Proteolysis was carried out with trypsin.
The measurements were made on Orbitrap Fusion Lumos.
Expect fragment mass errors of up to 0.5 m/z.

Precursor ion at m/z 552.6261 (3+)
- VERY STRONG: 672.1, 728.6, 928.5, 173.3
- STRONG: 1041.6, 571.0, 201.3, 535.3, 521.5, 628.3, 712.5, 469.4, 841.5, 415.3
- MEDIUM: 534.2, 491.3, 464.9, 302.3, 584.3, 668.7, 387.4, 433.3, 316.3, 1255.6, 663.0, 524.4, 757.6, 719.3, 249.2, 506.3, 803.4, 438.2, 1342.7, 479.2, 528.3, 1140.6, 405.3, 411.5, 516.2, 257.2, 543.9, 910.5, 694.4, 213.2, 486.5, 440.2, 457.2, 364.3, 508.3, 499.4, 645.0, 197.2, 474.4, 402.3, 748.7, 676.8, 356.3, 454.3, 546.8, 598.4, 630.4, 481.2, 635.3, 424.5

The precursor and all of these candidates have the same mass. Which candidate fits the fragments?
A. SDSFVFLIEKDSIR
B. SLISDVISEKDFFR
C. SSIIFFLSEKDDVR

(B)
The counts of b and y ions that match are 0 for A, 18 for B and 5 for C.

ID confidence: 0.99
Assignments: a2+ = 173.3; b2+ or b4++ = 201.3; y7++ = 464.9; y3+ = 469.4; b5+ = 516.2; y8++ = 521.5; y9++ = 571.0; y4+ = 584.3; y10++ = 628.3; y11-H2O++ = 663.0; y11++ = 672.1; y5-H2O+ = 694.4; y5+ = 712.5; y12++ = 728.6; y6+ = 841.5; y7-H2O+ = 910.5; y7+ = 928.5; y8+ = 1041.6; y9+ = 1140.6; y10+ = 1255.6; y11+ = 1342.7